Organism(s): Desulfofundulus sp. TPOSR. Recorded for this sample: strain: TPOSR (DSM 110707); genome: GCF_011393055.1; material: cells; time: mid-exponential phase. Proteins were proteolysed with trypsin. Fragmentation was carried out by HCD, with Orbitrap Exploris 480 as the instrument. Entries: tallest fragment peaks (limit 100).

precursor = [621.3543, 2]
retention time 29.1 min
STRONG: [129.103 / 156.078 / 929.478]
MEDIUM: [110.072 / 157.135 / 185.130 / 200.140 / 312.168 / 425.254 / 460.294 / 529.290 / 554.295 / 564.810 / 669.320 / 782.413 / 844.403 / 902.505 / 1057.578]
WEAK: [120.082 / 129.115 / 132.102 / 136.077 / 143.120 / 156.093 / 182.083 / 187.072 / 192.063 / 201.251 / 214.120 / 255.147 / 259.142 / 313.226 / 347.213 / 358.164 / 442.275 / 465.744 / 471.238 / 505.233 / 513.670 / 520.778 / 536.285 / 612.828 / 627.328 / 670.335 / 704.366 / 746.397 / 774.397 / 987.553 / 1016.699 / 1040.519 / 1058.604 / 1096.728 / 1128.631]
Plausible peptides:
1) IAKFLDELGVH: toss-up, 50%
2) IAKFLDEIGVH: toss-up, 50%
The sequence fits with Ile and with Leu.
Explained peaks (first sequence):
ion	m/z
y1	156.078
y8	929.478
y7	782.413
y9^2+	529.290
y3	312.168
int. AK	200.140
y6	669.320
y10^2+	564.810
H immonium	110.072
b4	460.294
y5	554.295
y4	425.254
a2	157.135
y9	1057.578
b2	185.130
F immonium	120.082
y9-NH3^2+	520.778
b3	313.226
int. FLDE	505.233
y5-H2O	536.285
b9	987.553
y2	255.147
int. LDE	358.164